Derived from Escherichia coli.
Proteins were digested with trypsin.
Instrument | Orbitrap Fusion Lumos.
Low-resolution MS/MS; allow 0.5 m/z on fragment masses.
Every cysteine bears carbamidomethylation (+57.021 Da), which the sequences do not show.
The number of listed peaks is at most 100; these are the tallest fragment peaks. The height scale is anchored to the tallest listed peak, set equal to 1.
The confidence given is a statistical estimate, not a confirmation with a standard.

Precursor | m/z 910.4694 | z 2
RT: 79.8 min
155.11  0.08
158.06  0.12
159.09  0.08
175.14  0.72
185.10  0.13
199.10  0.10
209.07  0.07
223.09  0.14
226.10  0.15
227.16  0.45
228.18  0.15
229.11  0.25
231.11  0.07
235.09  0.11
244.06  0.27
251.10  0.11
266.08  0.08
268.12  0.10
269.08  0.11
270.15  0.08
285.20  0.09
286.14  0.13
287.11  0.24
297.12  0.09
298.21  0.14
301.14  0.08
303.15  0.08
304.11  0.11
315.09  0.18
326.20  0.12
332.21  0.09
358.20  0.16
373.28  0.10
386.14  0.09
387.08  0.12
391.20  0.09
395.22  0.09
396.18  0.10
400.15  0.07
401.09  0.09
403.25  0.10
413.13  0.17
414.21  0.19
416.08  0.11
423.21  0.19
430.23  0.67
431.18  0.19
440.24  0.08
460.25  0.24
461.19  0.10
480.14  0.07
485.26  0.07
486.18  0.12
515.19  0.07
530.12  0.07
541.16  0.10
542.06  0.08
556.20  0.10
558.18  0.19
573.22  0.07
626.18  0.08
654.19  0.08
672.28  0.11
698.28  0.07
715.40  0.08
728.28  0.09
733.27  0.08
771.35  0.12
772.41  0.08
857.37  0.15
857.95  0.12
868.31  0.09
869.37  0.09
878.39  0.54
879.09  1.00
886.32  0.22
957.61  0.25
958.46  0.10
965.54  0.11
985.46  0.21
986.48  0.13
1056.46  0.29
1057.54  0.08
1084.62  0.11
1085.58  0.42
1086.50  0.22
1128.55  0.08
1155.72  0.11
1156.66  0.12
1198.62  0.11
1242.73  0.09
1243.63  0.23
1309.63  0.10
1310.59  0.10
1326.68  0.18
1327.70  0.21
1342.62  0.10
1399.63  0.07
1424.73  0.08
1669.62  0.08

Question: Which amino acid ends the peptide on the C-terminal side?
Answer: It is arginine (R).

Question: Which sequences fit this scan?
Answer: SRADQLGASVVVSM[Oxidation]VER (0.99)

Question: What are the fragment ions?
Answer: 175.14 y_1, 304.11 y_2, 403.25 y_3, 244.06 b_2, 315.09 b_3, 430.23 b_4, 558.18 b_5, 728.28 b_7, 400.15 b_8 2+, 886.32 b_9, 985.46 b_10, 1084.62 b_11, 158.06 y_1-NH3, 386.14 y_3-NH3, 226.10 b_2-H2O, 227.16 b_2-NH3, 297.12 b_3-H2O, 413.13 b_4-NH3, 541.16 b_5-NH3, 654.19 b_6-NH3, 868.31 b_9-H2O, 1399.63 b_14-H2O, 530.12 a_5, 771.35 a_8, 287.11 a_3 or y_2-NH3, 431.18 b_4 isotope, 986.48 b_10 isotope